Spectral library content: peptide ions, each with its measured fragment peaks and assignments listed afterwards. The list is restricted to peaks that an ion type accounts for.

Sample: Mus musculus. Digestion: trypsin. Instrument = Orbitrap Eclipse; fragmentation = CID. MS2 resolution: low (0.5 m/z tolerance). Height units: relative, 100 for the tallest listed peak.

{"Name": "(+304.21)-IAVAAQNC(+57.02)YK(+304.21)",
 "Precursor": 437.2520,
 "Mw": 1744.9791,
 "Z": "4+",
 "mz": [294.74,307.84,365.98,390.33,418.23,451.56,489.40,490.43,508.99,544.61,567.12,579.75,588.54,589.58,614.38,615.42,629.45,659.40,660.33],
 "intensity": [15,9,24,2,13,100,33,8,18,37,57,23,26,5,19,6,2,6,3],
 "ann": ["b3^2+","y2^2+","b5^2+","a1","b1","y1","b2","b2 iso1","y5^2+","y6^2+","b8^2+","y7^2+","b3","b3 iso1","y2","y2 iso1","y8^2+","b4","b4 iso1"]}
Reliability: 99%